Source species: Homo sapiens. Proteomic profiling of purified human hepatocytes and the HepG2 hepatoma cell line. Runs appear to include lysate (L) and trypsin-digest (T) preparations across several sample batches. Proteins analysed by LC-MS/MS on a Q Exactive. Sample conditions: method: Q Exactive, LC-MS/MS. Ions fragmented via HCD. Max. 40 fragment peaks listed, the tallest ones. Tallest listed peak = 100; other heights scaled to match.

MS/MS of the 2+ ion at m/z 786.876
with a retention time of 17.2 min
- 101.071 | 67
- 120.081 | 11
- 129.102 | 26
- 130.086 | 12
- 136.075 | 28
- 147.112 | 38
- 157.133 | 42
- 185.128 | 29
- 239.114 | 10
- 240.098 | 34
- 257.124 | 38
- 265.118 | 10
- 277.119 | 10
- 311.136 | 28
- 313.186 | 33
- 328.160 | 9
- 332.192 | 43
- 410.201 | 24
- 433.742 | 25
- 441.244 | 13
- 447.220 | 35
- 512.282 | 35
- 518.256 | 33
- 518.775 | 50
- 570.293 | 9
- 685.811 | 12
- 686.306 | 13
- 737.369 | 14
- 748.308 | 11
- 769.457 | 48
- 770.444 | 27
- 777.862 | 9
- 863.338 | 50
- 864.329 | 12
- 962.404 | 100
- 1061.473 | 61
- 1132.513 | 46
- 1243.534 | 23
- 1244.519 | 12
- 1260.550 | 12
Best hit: ALQQAVVDDDAN[Deamidated]NAK (prob. 95%)
Modified residues: deamidation on N12
Elemental formula: C64H105N19O27
Intensity explained: 67%
Backbone bonds with an ion: 11 of 14
Source protein: CD81 antigen (CD81, P60033)
Residues: 130-144
Taxon: Homo sapiens
Order taken from the database: A1-L2, N13-A14
Interpreted peaks:
- 101.07: imm. Q
- 129.10: y1-H2O
- 130.09: y1-NH3
- 147.11: y1
- 157.13: a2
- 185.13: b2
- 257.12: int QQ
- 313.19: b3
- 328.16: int QQA
- 332.19: y3
- 441.24: b4
- 447.22: y4
- 512.28: b5
- 518.26: y5
- 685.81: y13-H2O++
- 686.31: y13-NH3++
- 748.31: y7
- 863.34: y8
- 962.40: y9
- 1061.47: y10
- 1132.51: y11
- 1243.53: y12-NH3